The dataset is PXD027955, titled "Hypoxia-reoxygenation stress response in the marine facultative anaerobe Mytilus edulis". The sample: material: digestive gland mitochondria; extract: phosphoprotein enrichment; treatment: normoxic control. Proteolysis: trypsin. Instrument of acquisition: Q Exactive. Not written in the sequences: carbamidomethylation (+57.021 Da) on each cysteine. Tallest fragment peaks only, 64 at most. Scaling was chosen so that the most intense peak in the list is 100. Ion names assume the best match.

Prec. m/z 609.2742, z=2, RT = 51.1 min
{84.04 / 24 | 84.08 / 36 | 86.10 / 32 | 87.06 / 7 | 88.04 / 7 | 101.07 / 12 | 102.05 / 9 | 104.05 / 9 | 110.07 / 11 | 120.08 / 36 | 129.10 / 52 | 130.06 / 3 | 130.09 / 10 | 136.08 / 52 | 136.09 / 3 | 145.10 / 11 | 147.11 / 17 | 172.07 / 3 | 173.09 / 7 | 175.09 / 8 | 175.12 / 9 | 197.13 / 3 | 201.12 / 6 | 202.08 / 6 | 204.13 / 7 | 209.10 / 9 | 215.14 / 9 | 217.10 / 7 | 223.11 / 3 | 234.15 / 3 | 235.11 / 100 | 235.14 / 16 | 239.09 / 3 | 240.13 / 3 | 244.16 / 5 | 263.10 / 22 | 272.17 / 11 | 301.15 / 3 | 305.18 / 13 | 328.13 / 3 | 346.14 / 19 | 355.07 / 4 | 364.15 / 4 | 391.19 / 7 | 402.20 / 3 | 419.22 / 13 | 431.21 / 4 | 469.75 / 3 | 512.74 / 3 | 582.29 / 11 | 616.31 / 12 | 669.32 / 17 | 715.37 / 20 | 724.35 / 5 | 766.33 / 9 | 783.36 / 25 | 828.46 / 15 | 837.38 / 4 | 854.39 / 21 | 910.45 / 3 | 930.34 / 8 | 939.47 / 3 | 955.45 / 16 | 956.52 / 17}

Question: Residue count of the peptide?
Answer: Residues: 11.

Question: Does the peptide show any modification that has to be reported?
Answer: No modification to report.

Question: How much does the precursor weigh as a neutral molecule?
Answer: Neutral mass: 1216.534 Da; formula: (m/z − 1.00728) × 2.

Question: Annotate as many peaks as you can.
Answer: 147.11 (y1), 204.13 (y2), 305.18 (y3), 419.22 (y4), 582.29 (y5), 669.32 (y6), 783.36 (y7), 854.39 (y8), 955.45 (y9), 263.10 (b2), 364.15 (b3), 129.10 (y1-H2O), 130.09 (y1-NH3), 402.20 (y4-NH3), 766.33 (y7-NH3), 837.38 (y8-NH3), 346.14 (b3-H2O), 88.04 (a1), 235.11 (a2), 145.10 (int. TA-CO), 173.09 (int. TA), 202.08 (int. NS), 84.08 (K-NH3 immonium), 87.06 (N immonium), 120.08 (F immonium), 136.08 (Y immonium)

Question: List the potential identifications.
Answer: DFTANSYNTGK
Assignment confidence: high
Alternatives: none in contention

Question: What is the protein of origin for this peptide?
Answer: PLIN2 (MEDL_52588, A0A8S3UGE5), residues 81 to 91.

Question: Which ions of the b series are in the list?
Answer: b2 and b3.

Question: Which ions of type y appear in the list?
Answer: y1, y2, y3, y4, y5, y6, y7, y8 and y9.

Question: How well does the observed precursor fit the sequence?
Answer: From the calculated m/z, 609.2753, an error of -1.8 ppm follows.